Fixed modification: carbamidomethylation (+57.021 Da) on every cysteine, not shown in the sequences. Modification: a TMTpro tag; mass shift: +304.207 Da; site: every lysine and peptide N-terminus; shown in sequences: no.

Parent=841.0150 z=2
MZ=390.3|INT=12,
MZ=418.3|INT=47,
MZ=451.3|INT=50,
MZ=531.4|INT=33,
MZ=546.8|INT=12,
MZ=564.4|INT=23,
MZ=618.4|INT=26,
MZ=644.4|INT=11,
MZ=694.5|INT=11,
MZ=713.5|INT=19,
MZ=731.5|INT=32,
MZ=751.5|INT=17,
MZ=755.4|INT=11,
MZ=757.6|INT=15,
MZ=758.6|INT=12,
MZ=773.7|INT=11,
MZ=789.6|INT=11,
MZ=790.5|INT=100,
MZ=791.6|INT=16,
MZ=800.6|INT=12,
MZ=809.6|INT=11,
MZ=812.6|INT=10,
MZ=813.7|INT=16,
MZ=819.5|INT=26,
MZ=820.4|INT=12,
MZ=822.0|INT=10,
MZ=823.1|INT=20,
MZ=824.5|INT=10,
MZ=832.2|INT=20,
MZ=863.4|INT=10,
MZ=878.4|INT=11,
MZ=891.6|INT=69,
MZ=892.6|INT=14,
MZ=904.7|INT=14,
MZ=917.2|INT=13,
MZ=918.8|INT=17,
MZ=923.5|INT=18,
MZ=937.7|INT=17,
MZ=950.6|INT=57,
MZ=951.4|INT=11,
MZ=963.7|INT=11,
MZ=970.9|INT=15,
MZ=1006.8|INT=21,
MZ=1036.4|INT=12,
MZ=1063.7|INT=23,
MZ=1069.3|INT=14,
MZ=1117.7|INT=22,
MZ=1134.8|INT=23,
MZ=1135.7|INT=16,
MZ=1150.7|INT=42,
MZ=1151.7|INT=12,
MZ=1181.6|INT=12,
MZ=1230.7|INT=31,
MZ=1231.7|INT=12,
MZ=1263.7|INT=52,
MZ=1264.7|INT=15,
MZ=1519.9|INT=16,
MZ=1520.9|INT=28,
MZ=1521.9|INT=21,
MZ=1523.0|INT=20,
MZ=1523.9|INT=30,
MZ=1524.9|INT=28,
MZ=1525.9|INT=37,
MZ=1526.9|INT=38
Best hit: ILSLCPEIK - high, 99%
Modifications: only the fixed ones | Precursor error: +0.8 ppm | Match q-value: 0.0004 | From protein: Pyridoxal phosphate homeostasis protein (PLPBP, O94903) | Precursor neutral mass: 1680.015 Da
Fragment ions:
MZ=390.3|INT=12 (a1),
MZ=418.3|INT=47 (b1),
MZ=451.3|INT=50 (y1),
MZ=531.4|INT=33 (b2),
MZ=546.8|INT=12 (?),
MZ=564.4|INT=23 (y2),
MZ=618.4|INT=26 (b3),
MZ=644.4|INT=11 (?),
MZ=694.5|INT=11 (?),
MZ=713.5|INT=19 (b4-H2O),
MZ=731.5|INT=32 (b4),
MZ=751.5|INT=17 (?),
MZ=755.4|INT=11 (?),
MZ=757.6|INT=15 (?),
MZ=758.6|INT=12 (?),
MZ=773.7|INT=11 (?),
MZ=789.6|INT=11 (?),
MZ=790.5|INT=100 (y4),
MZ=791.6|INT=16 (y4 iso1),
MZ=800.6|INT=12 (?),
MZ=809.6|INT=11 (?),
MZ=812.6|INT=10 (?),
MZ=813.7|INT=16 (?),
MZ=819.5|INT=26 (?),
MZ=820.4|INT=12 (?),
MZ=822.0|INT=10 (?),
MZ=823.1|INT=20 (?),
MZ=824.5|INT=10 (?),
MZ=832.2|INT=20 (precursor-H2O(2+)),
MZ=863.4|INT=10 (?),
MZ=878.4|INT=11 (?),
MZ=891.6|INT=69 (b5),
MZ=892.6|INT=14 (b5 iso1),
MZ=904.7|INT=14 (?),
MZ=917.2|INT=13 (?),
MZ=918.8|INT=17 (?),
MZ=923.5|INT=18 (?),
MZ=937.7|INT=17 (?),
MZ=950.6|INT=57 (y5),
MZ=951.4|INT=11 (y5 iso1),
MZ=963.7|INT=11 (?),
MZ=970.9|INT=15 (?),
MZ=1006.8|INT=21 (?),
MZ=1036.4|INT=12 (?),
MZ=1063.7|INT=23 (y6),
MZ=1069.3|INT=14 (?),
MZ=1117.7|INT=22 (b7),
MZ=1134.8|INT=23 (?),
MZ=1135.7|INT=16 (?),
MZ=1150.7|INT=42 (y7),
MZ=1151.7|INT=12 (y7 iso1),
MZ=1181.6|INT=12 (?),
MZ=1230.7|INT=31 (b8),
MZ=1231.7|INT=12 (b8 iso1),
MZ=1263.7|INT=52 (y8),
MZ=1264.7|INT=15 (y8 iso1),
MZ=1519.9|INT=16 (?),
MZ=1520.9|INT=28 (?),
MZ=1521.9|INT=21 (?),
MZ=1523.0|INT=20 (?),
MZ=1523.9|INT=30 (?),
MZ=1524.9|INT=28 (?),
MZ=1525.9|INT=37 (?),
MZ=1526.9|INT=38 (?)

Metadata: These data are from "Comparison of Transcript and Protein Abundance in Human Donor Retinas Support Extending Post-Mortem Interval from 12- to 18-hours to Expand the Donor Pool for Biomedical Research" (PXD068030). Sample from Homo sapiens. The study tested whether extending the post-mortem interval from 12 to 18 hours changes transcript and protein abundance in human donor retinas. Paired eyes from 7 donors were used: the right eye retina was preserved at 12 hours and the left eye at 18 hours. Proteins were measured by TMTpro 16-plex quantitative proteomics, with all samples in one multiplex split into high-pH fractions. Sample details: material: retina (macular punch inferior to fovea); mixed in multiplex: post-mortem interval 12 h and 18 h, 7 donors; fraction: high pH fraction 34% acetonitrile. Digestion protease: trypsin. Measured on Orbitrap Eclipse (CID). The fragment scans are low resolution (about ±0.5 m/z).